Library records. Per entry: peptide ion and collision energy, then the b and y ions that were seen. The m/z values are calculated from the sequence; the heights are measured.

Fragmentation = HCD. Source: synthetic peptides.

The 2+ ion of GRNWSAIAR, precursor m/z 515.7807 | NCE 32
175.119 1000 = y(1) | 214.130 180 = b(2) | 246.156 130 = y(2) | 328.173 70 = b(3) | 359.240 110 = y(3) | 430.277 80 = y(4) | 487.270 120 = y(8) 2+ | 517.309 460 = y(5) | 601.284 70 = b(5) | 672.321 480 = b(6)
703.389 280 = y(6) | 785.405 470 = b(7) | 817.432 670 = y(7) | 856.442 410 = b(8)

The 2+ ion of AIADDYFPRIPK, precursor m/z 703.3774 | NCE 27
147.113 40 = y(1) | 185.128 690 = b(2) | 244.166 530 = y(2) | 256.166 180 = b(3) | 357.250 40 = y(3) | 371.193 100 = b(4) | 460.771 60 = y(7) 2+ | 486.219 160 = b(5) | 513.351 90 = y(4) | 518.285 190 = y(8) 2+
525.256 30 = b(9) 2+ | 575.798 190 = y(9) 2+ | 610.404 1000 = y(5) | 611.317 860 = y(10) 2+ | 649.283 90 = b(6) | 667.859 160 = y(11) 2+ | 757.472 540 = y(6) | 796.351 60 = b(7) | 920.535 450 = y(7) | 1035.562 320 = y(8)
1049.505 90 = b(9) | 1150.589 420 = y(9) | 1162.589 350 = b(10) | 1221.626 890 = y(10)

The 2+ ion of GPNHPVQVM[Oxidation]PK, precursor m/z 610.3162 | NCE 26
147.113 20 = y(1) | 155.081 30 = b(2) | 244.166 430 = y(2) | 269.124 30 = b(3) | 365.685 20 = b(7) 2+ | 391.201 70 = y(3) | 406.183 560 = b(4) | 407.728 30 = y(7) 2+ | 415.219 30 = b(8) 2+ | 476.258 430 = y(8) 2+
488.737 50 = b(9) 2+ | 490.269 30 = y(4) | 503.236 30 = b(5) | 533.279 130 = y(9) 2+ | 581.805 70 = y(10) 2+ | 602.305 200 = b(6) | 618.328 50 = y(5) | 717.396 40 = y(6) | 730.363 30 = b(7) | 814.449 1000 = y(7)
829.432 100 = b(8) | 951.508 90 = y(8) | 976.467 320 = b(9) | 1065.551 60 = y(9)

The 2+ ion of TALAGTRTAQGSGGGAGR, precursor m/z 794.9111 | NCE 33
173.092 950 = b(2) | 175.119 620 = y(1) | 232.140 90 = y(2) | 286.176 840 = b(3) | 357.213 250 = b(4) | 360.199 100 = y(4) | 414.235 70 = b(5) | 417.220 160 = y(5) | 459.723 40 = y(11) 2+ | 474.242 260 = y(6)
537.774 110 = y(12) 2+ | 561.274 190 = y(7) | 588.297 100 = y(13) 2+ | 615.315 60 = b(14) 2+ | 616.808 220 = y(14) 2+ | 618.295 710 = y(8) | 643.826 210 = b(15) 2+ | 652.327 290 = y(15) 2+ | 671.383 330 = b(7) | 679.345 90 = b(16) 2+
708.869 170 = y(16) 2+ | 744.387 230 = y(17) 2+ | 746.354 460 = y(9) | 817.391 720 = y(10) | 843.468 230 = b(9) | 918.439 960 = y(11) | 971.527 410 = b(10) | 1028.548 90 = b(11) | 1115.580 170 = b(12) | 1172.602 280 = b(13)
1229.623 150 = b(14) | 1286.645 1000 = b(15) | 1357.682 150 = b(16) | 1414.703 360 = b(17)

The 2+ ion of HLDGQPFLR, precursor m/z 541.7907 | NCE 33
175.119 130 = y(1) | 251.150 470 = b(2) | 288.203 10 = y(2) | 324.659 10 = b(6) 2+ | 366.177 50 = b(3) | 532.324 150 = y(4) | 551.257 100 = b(5) | 660.383 20 = y(5) | 717.404 480 = y(6) | 795.378 30 = b(7)
832.431 1000 = y(7) | 908.462 10 = b(8) | 945.515 600 = y(8)

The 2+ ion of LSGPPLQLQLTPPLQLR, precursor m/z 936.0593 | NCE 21
175.119 49 = y(1) | 288.203 61 = y(2) | 416.262 49 = y(3) | 565.334 61 = b(6) | 626.398 61 = y(5) | 693.393 98 = b(7) | 723.451 1000 = y(6) | 806.477 61 = b(8) | 807.490 427 = y(14) 2+ | 824.499 232 = y(7)
836.001 427 = y(15) 2+ | 879.517 98 = y(16) 2+ | 934.536 73 = b(9) | 937.583 73 = y(8) | 1047.620 122 = b(10) | 1065.641 85 = y(9) | 1148.667 476 = b(11) | 1178.726 122 = y(10) | 1516.921 85 = y(13) | 1583.916 73 = b(15)

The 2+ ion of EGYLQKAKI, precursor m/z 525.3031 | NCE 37
132.102 440 = y(1) | 187.071 660 = b(2) | 260.197 1000 = y(2) | 331.234 590 = y(3) | 350.135 740 = b(3) | 350.739 160 = y(6) 2+ | 432.271 90 = y(7) 2+ | 459.329 980 = y(4) | 459.756 310 = b(8) 2+ | 460.782 100 = y(8) 2+
463.219 80 = b(4) | 587.388 780 = y(5) | 700.472 770 = y(6) | 790.409 300 = b(7) | 863.535 110 = y(7) | 918.504 170 = b(8) | 920.556 140 = y(8)

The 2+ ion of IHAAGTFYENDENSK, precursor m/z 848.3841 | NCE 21
147.113 30 = y(1) | 234.145 40 = y(2) | 251.150 1000 = b(2) | 322.187 530 = b(3) | 348.188 60 = y(3) | 393.224 300 = b(4) | 450.246 100 = b(5) | 477.230 100 = y(4) | 551.294 130 = b(6) | 592.257 30 = y(5)
698.362 130 = b(7) | 706.300 100 = y(6) | 723.313 40 = y(13) 2+ | 731.815 20 = b(13) 2+ | 775.331 30 = b(14) 2+ | 791.842 570 = y(14) 2+ | 835.343 110 = y(7) | 861.425 80 = b(8) | 990.468 50 = b(9) | 998.406 200 = y(8)
1145.475 170 = y(9) | 1219.538 70 = b(11) | 1246.522 110 = y(10) | 1303.544 340 = y(11) | 1348.580 40 = b(12) | 1374.581 320 = y(12) | 1445.618 880 = y(13) | 1462.623 30 = b(13)

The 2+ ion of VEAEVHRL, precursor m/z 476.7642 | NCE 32
132.102 20 = y(1) | 229.118 410 = b(2) | 262.669 50 = y(4) 2+ | 288.203 100 = y(2) | 300.155 80 = b(3) | 327.190 20 = y(5) 2+ | 362.709 110 = y(6) 2+ | 425.262 250 = y(3) | 427.230 70 = y(7) 2+ | 429.198 40 = b(4)
524.330 330 = y(4) | 653.373 270 = y(5) | 724.410 1000 = y(6) | 853.453 410 = y(7)

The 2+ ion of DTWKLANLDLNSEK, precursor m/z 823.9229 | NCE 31
147.113 130 = y(1) | 217.082 60 = b(2) | 276.155 50 = y(2) | 363.187 180 = y(3) | 403.161 120 = b(3) | 477.230 190 = y(4) | 531.256 100 = b(4) | 590.314 240 = y(5) | 622.846 360 = y(11) 2+ | 644.340 370 = b(5)
705.341 210 = y(6) | 715.377 150 = b(6) | 715.886 190 = y(12) 2+ | 766.409 90 = y(13) 2+ | 818.425 140 = y(7) | 829.420 40 = b(7) | 932.468 380 = y(8) | 942.504 20 = b(8) | 1003.505 1000 = y(9) | 1057.531 110 = b(9)
1116.589 950 = y(10) | 1170.615 20 = b(10) | 1244.684 220 = y(11) | 1284.658 20 = b(11) | 1500.733 10 = b(13)

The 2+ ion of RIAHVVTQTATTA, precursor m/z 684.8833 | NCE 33
191.103 509 = y(2) | 292.150 113 = y(3) | 338.716 226 = b(6) 2+ | 389.240 132 = b(7) 2+ | 453.269 509 = b(8) 2+ | 478.288 226 = b(4) | 503.793 812 = b(9) 2+ | 539.312 340 = b(10) 2+ | 577.357 585 = b(5) | 589.836 151 = b(11) 2+
676.425 1000 = b(6) | 777.473 321 = b(7) | 905.532 434 = b(8) | 1006.579 189 = b(9) | 1077.616 509 = b(10) | 1178.664 151 = b(11)